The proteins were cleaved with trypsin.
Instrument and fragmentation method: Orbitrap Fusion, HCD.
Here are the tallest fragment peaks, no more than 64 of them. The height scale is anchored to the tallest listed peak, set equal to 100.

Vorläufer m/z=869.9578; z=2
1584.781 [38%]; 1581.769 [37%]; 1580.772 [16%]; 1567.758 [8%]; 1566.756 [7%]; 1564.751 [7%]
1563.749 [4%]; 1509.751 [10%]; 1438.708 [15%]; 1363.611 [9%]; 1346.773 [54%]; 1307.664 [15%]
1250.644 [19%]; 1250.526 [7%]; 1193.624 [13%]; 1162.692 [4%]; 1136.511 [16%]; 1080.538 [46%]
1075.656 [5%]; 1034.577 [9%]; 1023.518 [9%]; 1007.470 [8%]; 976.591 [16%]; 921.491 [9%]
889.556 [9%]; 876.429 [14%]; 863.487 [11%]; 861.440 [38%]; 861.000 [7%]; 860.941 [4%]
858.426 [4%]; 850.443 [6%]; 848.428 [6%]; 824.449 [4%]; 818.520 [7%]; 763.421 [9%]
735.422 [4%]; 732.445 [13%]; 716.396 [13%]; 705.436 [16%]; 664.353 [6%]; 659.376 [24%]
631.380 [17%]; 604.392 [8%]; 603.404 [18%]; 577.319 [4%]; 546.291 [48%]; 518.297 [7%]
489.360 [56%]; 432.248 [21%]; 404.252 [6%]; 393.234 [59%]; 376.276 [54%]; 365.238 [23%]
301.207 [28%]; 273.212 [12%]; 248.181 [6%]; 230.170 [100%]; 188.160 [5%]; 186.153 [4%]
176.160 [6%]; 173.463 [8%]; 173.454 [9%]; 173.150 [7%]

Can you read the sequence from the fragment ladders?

Since the precursor at m/z 869.9578 has charge 2+, its neutral mass is 1737.901 Da.

The y ladder begins at 19.018 (water plus a proton) and is read from the C-terminus:
y1 376.276: +357.258 = K(+229.16)
y2 489.360: +113.084 = L/I
y3 603.404: +114.044 = N
y4 732.445: +129.041 = E
y5 863.487: +131.042 = M
y6 1023.518: +160.031 = C(+57.02)
y7 1080.538: +57.020 = G
y8 1193.624: +113.086 = L/I
y9 1307.664: +114.040 = N
y10 1438.708: +131.044 = M
Subtract the last y ion from the whole peptide (MH+): 300.20 = A with the terminal +229.16

b fragments, read from the N-terminus, starting with one proton (1.007):
b1 301.207: +300.200 = A with the terminal +229.16
b2 432.248: +131.041 = M
b3 546.291: +114.043 = N
b4 659.376: +113.085 = L/I
b5 716.396: +57.020 = G
b6 876.429: +160.033 = C(+57.02)
b7 1007.470: +131.041 = M
b8 1136.511: +129.041 = E
Difference between MH+ less water and the last b ion: 584.39 = a gap, left open

The peptide matched here is (tmt)-AMNIGC(cam)MENLK(tmt); its mass is calculated as 1737.898 Da. The ladders do not distinguish L from I.

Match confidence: confident
Identified fragments: 230.170 [intact tag], 273.212 [a_1], 301.207 [b_1], 376.276 [y_1], 404.252 [a_2], 432.248 [b_2], 489.360 [y_2], 518.297 [a_3], 546.291 [b_3], 603.404 [y_3], 631.380 [a_4], 659.376 [b_4], 716.396 [b_5], 732.445 [y_4], 848.428 [a_6], 861.440 [prec-NH3^2+], 863.487 [y_5], 876.429 [b_6], 1007.470 [b_7], 1023.518 [y_6], 1080.538 [y_7], 1136.511 [b_8], 1193.624 [y_8], 1307.664 [y_9], 1438.708 [y_10]
Another precursor seems to contribute: (tmt)-YPSSVSAITDIK(tmt) (2+), giving 577.319 [b_3], 664.353 [b_4], 705.436 [y_4], 763.421 [b_5], 818.520 [y_5], 889.556 [y_6], 921.491 [b_7], 976.591 [y_7], 1034.577 [b_8], 1075.656 [y_8], 1162.692 [y_9], 1250.644 [b_10], 1346.773 [y_11]